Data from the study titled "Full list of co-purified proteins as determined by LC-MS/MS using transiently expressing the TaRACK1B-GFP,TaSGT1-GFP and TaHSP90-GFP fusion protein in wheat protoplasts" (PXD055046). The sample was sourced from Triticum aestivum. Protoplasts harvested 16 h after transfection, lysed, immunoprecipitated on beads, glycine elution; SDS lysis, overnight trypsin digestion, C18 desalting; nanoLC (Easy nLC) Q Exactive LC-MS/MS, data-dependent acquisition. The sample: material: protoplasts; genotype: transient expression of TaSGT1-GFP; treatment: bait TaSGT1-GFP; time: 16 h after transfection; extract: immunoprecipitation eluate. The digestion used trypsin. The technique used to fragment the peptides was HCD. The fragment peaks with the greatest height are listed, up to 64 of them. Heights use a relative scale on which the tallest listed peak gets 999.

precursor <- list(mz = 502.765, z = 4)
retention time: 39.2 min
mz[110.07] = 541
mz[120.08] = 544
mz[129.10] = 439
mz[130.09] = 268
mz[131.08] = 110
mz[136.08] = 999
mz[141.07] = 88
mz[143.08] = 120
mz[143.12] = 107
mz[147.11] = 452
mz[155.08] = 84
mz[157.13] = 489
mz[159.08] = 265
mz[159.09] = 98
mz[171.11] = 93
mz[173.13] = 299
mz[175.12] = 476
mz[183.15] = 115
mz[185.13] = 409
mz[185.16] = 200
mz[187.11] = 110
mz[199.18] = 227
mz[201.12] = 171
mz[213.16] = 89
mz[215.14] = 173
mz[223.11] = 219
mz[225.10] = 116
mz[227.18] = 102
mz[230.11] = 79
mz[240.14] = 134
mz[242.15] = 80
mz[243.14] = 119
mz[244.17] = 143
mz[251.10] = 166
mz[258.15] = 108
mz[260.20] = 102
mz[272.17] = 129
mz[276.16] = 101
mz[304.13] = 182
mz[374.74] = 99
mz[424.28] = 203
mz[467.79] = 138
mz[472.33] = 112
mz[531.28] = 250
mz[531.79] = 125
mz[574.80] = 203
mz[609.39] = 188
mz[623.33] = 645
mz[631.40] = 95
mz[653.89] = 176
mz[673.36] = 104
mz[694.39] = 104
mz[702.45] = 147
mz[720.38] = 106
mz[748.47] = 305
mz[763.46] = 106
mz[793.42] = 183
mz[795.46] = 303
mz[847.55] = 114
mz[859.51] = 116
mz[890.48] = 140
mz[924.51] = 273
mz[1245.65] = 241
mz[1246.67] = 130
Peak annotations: H immonium at 110.07, Y immonium at 136.08, a2 at 157.13, W immonium at 159.09, y1 at 175.12, b2 at 185.13, int(AAS) at 230.11, int(SAV-H2O) at 240.14, int(SAV) at 258.15, y4 at 472.33, y8 2+ at 531.28, y9 2+ at 574.80, y5 at 609.39, y10 2+ at 623.33, y6 at 795.46, y7 at 924.51, y10 at 1245.65
Peptide: LAASYSAVPSHEWHALLR [99%]
Formula: C92H138N26O25
Calculated monoisotopic mass: 2007.0326 Da
Bond coverage: 9 of 17